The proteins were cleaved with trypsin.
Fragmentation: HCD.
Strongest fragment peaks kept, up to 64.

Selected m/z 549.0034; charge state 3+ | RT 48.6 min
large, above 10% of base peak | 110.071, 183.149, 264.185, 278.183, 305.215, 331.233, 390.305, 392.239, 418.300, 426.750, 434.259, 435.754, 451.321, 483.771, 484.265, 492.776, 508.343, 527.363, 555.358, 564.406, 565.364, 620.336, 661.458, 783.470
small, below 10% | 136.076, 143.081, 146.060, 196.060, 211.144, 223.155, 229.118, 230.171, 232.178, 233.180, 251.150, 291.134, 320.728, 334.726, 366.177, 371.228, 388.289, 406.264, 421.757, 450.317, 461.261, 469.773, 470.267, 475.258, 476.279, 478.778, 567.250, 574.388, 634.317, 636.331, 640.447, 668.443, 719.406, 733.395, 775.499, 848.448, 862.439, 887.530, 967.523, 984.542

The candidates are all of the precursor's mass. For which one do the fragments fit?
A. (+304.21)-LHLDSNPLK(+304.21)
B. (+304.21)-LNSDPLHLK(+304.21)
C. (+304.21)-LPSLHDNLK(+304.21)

Answer: A

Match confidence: 0.99
Fragment matches: 110.07 = imm(H), 183.15 = PL-CO internal, 211.14 = PL internal, 223.16 = HL-CO internal, 229.12 = LD internal, 251.15 = HL internal, 278.18 = b2++, 305.22 = tag ion, 331.23 = y3++, 334.73 = b3++, 366.18 = HLD internal, 390.31 = a1, 392.24 = b4++, 418.30 = b1, 426.75 = b5-H2O++, 435.75 = b5++, 451.32 = y1, 483.77 = b6-H2O++, 484.27 = b6-NH3++, 492.78 = b6++, 527.36 = a2, 555.36 = b2, 564.41 = y2, 640.45 = a3, 661.46 = y3, 668.44 = b3, 775.50 = y4, 783.47 = b4, 967.52 = b6-NH3, 984.54 = b6